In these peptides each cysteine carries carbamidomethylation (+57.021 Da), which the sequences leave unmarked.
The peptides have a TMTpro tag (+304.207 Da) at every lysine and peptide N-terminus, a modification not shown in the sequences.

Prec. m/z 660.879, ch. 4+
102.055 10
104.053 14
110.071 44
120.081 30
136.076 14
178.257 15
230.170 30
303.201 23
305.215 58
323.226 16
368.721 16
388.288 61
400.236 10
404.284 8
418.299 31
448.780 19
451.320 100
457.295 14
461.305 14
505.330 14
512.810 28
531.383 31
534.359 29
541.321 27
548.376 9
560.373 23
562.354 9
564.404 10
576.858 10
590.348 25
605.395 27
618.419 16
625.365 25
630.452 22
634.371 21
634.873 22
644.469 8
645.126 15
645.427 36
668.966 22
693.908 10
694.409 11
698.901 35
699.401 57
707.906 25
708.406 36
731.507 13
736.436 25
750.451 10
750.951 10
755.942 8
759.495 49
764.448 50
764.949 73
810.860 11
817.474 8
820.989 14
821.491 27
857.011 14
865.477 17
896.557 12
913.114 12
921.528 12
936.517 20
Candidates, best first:
- LLVEHQGVSFLLAEM(+15.99)AMK (prob. 55%)
- LLVEHQGVSFLLAEMAM(+15.99)K (prob. 40%)
Positional isomers that this scan does not fully resolve.
Protein: Medium-chain specific acyl-CoA dehydrogenase, mitochondrial (Acadm, P45952); Taxon: Mus musculus
Identified fragments, taking the likeliest candidate: y1 at 451.32 | b11²⁺+i at 764.95 | intact tag at 305.22 | b10-H2O²⁺+i at 699.40 | b11²⁺ at 764.45 | b4 at 759.50 | imm H at 110.07 | b10²⁺+i at 708.41 | b10-H2O²⁺ at 698.90 | b1 at 418.30 | b2 at 531.38 | imm F at 120.08 | b6²⁺ at 512.81 | b7²⁺ at 541.32 | b12²⁺+i at 821.49 | b9-H2O²⁺ at 625.37 | b10²⁺ at 707.91 | y4-CH4SO at 736.44 | b3 at 630.45 | b9²⁺+i at 634.87 | b9²⁺ at 634.37 | y6-CH4SO at 936.52 | b5²⁺ at 448.78 | y5-CH4SO at 865.48 | b12²⁺ at 820.99 | imm M at 104.05 | b5 at 896.56 | imm E at 102.06

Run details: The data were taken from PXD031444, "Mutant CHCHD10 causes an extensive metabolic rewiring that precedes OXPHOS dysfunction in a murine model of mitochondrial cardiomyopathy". Origin (species): Mus musculus. Sample conditions: material: heart. Proteins were proteolysed with trypsin. Fragmentation by HCD; spectra measured on Orbitrap Fusion Lumos.